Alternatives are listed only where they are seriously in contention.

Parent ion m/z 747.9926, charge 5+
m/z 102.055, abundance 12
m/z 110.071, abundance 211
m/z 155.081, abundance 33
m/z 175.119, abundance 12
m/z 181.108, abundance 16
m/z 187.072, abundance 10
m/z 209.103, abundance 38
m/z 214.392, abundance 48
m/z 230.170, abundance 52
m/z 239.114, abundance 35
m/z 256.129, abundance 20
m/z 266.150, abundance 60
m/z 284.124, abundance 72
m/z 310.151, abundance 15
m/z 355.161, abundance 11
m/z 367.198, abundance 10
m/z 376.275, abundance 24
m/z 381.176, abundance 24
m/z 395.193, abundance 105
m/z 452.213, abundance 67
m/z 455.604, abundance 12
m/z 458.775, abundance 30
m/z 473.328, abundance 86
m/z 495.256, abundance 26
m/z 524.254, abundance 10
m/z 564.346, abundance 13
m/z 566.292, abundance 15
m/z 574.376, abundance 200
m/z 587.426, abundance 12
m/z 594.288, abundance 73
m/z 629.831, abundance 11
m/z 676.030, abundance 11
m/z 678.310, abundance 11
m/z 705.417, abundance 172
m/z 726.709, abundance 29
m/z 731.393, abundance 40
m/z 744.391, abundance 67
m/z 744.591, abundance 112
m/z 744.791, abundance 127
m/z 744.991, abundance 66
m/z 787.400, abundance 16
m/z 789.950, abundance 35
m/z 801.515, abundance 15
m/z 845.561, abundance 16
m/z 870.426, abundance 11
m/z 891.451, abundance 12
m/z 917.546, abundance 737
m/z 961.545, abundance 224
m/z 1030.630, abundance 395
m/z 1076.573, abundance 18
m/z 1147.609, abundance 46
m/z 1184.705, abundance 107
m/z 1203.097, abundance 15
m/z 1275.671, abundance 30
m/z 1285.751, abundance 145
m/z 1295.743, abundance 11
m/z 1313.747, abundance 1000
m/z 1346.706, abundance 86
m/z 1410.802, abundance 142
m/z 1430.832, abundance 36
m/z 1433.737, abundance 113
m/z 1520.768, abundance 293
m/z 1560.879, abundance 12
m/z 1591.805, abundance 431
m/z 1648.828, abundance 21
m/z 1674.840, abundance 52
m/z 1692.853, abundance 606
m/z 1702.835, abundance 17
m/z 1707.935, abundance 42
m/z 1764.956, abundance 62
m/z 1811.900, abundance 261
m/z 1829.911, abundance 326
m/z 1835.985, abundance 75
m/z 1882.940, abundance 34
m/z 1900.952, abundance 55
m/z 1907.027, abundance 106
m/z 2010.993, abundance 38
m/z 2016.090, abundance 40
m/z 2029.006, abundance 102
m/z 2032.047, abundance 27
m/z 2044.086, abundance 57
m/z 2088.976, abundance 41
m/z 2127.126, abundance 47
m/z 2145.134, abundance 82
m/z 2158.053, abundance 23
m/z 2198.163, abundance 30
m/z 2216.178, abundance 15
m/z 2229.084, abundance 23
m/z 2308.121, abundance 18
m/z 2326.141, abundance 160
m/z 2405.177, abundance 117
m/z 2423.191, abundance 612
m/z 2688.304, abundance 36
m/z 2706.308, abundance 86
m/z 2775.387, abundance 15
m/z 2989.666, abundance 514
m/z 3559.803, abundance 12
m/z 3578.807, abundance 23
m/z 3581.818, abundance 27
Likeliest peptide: (tmt)-K(tmt)GASDLPGEPPAEGAAHTASSAQADC(cam)TARPK(tmt)
Assignment confidence: 0.99
Mods: a TMT 6/10/11-plex tag on the N-terminus, a TMT 6/10/11-plex tag on K1, carbamidomethylation on C26 and a TMT 6/10/11-plex tag on K31; Elemental formula: C149[13C]12H262N43[15N]3O53S; Calculated mass: 3734.9255 Da; Mass error: +0.3 ppm; Matched intensity: 85%; Protein: Beta/gamma crystallin domain-containing protein 1 (CRYBG1, Q9Y4K1); Protein's organism: Homo sapiens; Termini: one end was not made by the enzyme
Peaks accounted for: 376.28 [y1]; 473.33 [y2]; 801.52 [y5]; 961.55 [y6]; 1076.57 [y7]; 1147.61 [y8]; 1275.67 [y9]; 1346.71 [y10]; 1433.74 [y11]; 1520.77 [y12]; 1591.81 [y13]; 1692.85 [y14]; 1829.91 [y15]; 1900.95 [y16]; 2029.01 [y18]; 2158.05 [y19]; 2229.08 [y20]; 2326.14 [y21]; 2423.19 [y22]; 870.43 [y24+++]; 2706.31 [y25]; 587.43 [b1]; 917.55 [b5]; 1030.63 [b6]; 564.35 [b7++]; 1184.71 [b8]; 1313.75 [b9]; 1410.80 [b10]; 789.95 [b12++]; 1707.94 [b13]; 1764.96 [b14]; 1835.99 [b15]; 1907.03 [b16]; 2044.09 [b17]; 2145.13 [b18]; 2216.18 [b19]; 2775.39 [b25]; 787.40 [y13-H2O++]; 1674.84 [y14-H2O]; 1811.90 [y15-H2O]; 1882.94 [y16-H2O]; 2010.99 [y18-H2O]; 2308.12 [y21-H2O]; 2405.18 [y22-H2O]; 1203.10 [y22-H2O++]; 2688.30 [y25-H2O]; 1295.74 [b9-H2O]; 1560.88 [b12-H2O]; 2127.13 [b18-H2O]; 2198.16 [b19-H2O]; 1285.75 [a9]; 2016.09 [a17]; 744.39 [precursor-H2O^5]; 744.59 [precursor-NH3^5]; 155.08 [internal PG]; 181.11 [internal AH-CO]; 187.07 [internal GE]; 209.10 [internal AH]; 239.11 [internal HT]; 266.15 [internal PPA]; 284.12 [internal PGE]; 310.15 [internal AHT]; 355.16 [internal PAEG]; 381.18 [internal PGEP]; 395.19 [internal EPPA]; 452.21 [internal PPAEG]; 102.06 [immonium E]; 110.07 [immonium H]; 230.17 [intact tag]; 744.79 [precursor-NH3^5 M+1]; 744.99 [precursor-NH3^5 M+2]

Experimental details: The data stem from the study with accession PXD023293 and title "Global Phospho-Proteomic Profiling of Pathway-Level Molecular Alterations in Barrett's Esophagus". The sample material stems from Homo sapiens. Sample conditions: material: esophageal biopsy; multiplexed: Barrett's esophagus, paired adjacent normal and non-Barrett's control biopsies. The digestion used trypsin. The mass spectrometer used for acquisition was Q Exactive HF-X. Charge deconvolution was applied to those fragments whose charge was readable.